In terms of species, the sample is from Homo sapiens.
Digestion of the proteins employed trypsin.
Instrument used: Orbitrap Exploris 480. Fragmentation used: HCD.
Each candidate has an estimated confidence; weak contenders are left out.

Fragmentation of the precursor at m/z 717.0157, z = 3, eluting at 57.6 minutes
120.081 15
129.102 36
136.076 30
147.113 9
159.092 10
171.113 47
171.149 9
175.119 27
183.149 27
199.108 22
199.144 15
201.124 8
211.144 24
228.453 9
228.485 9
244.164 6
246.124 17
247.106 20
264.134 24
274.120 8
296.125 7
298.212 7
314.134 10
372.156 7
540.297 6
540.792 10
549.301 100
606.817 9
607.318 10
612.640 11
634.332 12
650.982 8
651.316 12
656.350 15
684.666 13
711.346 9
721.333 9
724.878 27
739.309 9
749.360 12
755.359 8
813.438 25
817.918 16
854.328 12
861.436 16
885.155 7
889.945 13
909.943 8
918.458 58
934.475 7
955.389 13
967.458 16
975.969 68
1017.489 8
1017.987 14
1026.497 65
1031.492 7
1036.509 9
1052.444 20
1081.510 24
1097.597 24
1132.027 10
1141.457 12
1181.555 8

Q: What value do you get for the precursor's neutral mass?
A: 2148.025 Da = 3 × (m/z − 1.00728).

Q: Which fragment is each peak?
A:
* 175.12 = y1
* 813.44 = y7
* 1097.60 = y9
* 549.30 = y9²⁺
* 606.82 = y10²⁺
* 656.35 = y11²⁺
* 724.88 = y12²⁺
* 817.92 = y13²⁺
* 861.44 = y14²⁺
* 889.95 = y15²⁺
* 918.46 = y16²⁺
* 612.64 = y16³⁺
* 975.97 = y17²⁺
* 650.98 = y17³⁺
* 1026.50 = y18²⁺
* 684.67 = y18³⁺
* 199.11 = b2
* 314.13 = b3
* 1052.44 = b10
* 540.30 = y9-H2O²⁺
* 540.79 = y9-NH3²⁺
* 909.94 = y16-NH3²⁺
* 967.46 = y17-NH3²⁺
* 1017.49 = y18-H2O²⁺
* 1017.99 = y18-NH3²⁺
* 296.13 = b3-H2O
* 171.11 = a2
* 711.35 = prec-NH3³⁺
* 246.12 = internal SW-CO
* 274.12 = internal SW
* 120.08 = imm F
* 159.09 = imm W
* 607.32 = y10²⁺ iso1
* 651.32 = y17³⁺ iso1

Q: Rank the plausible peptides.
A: PTDGGSWHVDQRPFVGHTR (confident, 99%)